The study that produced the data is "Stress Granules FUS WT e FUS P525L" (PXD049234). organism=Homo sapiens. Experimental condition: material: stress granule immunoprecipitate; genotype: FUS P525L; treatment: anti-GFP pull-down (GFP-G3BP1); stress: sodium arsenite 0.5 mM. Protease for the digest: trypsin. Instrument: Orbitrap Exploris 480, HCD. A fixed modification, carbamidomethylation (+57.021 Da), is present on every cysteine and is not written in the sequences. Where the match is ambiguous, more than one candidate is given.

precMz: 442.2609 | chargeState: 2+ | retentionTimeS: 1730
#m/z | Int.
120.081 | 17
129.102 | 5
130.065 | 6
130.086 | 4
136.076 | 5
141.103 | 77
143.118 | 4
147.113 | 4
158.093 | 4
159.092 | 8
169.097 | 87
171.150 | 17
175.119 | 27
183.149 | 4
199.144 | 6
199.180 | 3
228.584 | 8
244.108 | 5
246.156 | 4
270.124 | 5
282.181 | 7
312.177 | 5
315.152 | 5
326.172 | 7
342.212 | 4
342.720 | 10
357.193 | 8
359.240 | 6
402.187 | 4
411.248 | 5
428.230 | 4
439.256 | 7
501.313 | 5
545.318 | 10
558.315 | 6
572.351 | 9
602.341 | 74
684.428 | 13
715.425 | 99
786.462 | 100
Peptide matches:
- PALGWLAR (99%)
Calculated monoisotopic mass: 882.5076 Da
Bonds covered: 7 of 7
Protein's organism: Homo sapiens
Stretches of unproven order: none
Assignments: 175.119 y1 | 246.156 y2 | 359.240 y3 | 545.318 y4 | 602.341 y5 | 715.425 y6 | 786.462 y7 | 169.097 b2 | 282.181 b3 | 158.093 y1-NH3 | 342.212 y3-NH3 | 141.103 a2 | 244.108 internal GW | 357.193 internal LGW | 428.230 internal ALGW | 159.092 imm W